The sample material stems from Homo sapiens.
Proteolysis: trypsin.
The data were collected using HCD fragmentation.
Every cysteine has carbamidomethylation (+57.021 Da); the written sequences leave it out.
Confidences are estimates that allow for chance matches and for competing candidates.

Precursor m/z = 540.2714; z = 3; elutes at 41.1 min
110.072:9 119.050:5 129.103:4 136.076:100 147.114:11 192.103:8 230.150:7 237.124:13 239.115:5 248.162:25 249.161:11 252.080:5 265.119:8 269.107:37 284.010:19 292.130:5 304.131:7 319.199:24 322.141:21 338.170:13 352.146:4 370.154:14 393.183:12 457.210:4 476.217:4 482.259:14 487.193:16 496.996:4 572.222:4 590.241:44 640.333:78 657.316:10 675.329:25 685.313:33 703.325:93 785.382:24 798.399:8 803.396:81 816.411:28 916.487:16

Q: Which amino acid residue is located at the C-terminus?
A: Lysine, written K.

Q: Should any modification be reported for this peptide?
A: No, there is none to report.

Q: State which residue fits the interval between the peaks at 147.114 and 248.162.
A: With a residue mass of 101.048, threonine (T) matches the gap of 101.048.

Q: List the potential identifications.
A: MHTYGIIYTGYATK - near certain

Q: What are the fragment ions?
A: 136.08 imm(Y), 703.33 b6, 803.40 y7, 640.33 y6, 590.24 b5, 269.11 b2, 685.31 b6-H2O, 816.41 b7, 248.16 y2, 675.33 a6, 319.20 y3, 785.38 y7-H2O, 322.14 int(TYG), 916.49 y8, 370.15 b3, 482.26 y4, 237.12 int(TY-CO), 147.11 y1, 110.07 imm(H), 798.40 b7-H2O, 265.12 int(TY), 230.15 y2-H2O, 304.13 int(TYG-H2O), 292.13 int(GYA), 239.12 int(HT), 129.10 y1-H2O, 352.15 b3-H2O

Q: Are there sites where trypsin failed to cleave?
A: No.

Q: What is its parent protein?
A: Fibronectin type 3 and ankyrin repeat domains protein 1 (FANK1, Q8TC84), residues 56 to 69.

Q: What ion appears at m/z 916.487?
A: m/z 916.487 represents y8, namely the last 8 residues (IYTGYATK), charge 1+.

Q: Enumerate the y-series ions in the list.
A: y1, y2, y3, y4, y6, y7 and y8.